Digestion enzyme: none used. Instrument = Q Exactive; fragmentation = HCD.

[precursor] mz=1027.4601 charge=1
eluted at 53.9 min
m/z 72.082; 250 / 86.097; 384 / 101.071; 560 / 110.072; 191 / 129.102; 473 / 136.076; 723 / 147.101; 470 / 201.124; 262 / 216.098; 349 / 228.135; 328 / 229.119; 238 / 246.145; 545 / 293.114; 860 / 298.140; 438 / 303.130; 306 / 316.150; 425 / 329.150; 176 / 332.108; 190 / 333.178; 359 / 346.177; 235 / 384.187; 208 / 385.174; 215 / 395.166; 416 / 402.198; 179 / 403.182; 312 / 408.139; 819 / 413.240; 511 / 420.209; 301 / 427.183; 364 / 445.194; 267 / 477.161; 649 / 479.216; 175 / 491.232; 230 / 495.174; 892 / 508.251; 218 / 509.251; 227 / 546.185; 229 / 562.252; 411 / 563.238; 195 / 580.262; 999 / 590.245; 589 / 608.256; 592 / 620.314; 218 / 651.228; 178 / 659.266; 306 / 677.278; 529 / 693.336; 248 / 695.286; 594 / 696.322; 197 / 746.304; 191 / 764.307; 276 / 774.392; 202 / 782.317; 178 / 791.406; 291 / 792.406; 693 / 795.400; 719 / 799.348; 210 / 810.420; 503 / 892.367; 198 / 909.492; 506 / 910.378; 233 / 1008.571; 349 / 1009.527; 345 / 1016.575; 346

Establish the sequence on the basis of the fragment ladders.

In neutral form, the 1+ precursor at m/z 1027.4601 has a mass of 1026.453 Da.

Series: y; read from: C-terminus; start: water plus a proton (19.018):
y2 246.145: +227.127 = tentatively A + R, or L/I + N, or Q + V, order unknown
y3 333.178: +87.033 = S
y4 420.209: +87.031 = S
Remainder from the last y ion to MH+: 607.25 = unidentified residues

Reading from the N-terminal end, the b series starts at a proton (1.007):
b2 293.114: +292.107 = tentatively E + Y, order unknown
b3 408.139: +115.025 = D
b4 495.174: +87.035 = S
b5 608.256: +113.082 = L/I
b6 695.286: +87.030 = S
b7 782.317: +87.031 = S
b8 910.378: +128.061 = Q
Last b ion to whole peptide (MH+, less water): 99.07 = V

Result: {292.107}DSLSSQV, incomplete where a mass is shown. Mass does not tell L from I, so L stands for either.

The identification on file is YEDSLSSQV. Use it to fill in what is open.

The gap of 292.107 is YE, calculated 292.106.
The peptide's calculated mass is 1026.451 Da.

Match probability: 0.99
Assigned peaks: 72.08 Imm-V | 86.10 Imm-L/I | 101.07 Imm-Q | 136.08 Imm-Y | 228.14 y_2-H2O | 246.15 y_2 | 293.11 b_2 | 298.14 DSL-H2O internal | 303.13 SSQ internal | 316.15 DSL internal | 332.11 EDS internal | 333.18 y_3 | 402.20 y_4-H2O | 403.18 y_4-NH3 | 408.14 b_3 | 420.21 y_4 | 445.19 EDSL internal | 477.16 b_4-H2O | 495.17 b_4 | 580.26 a_5 | 590.25 b_5-H2O | 608.26 b_5 | 677.28 b_6-H2O | 695.29 b_6 | 764.31 b_7-H2O | 782.32 b_7 | 892.37 b_8-H2O | 910.38 b_8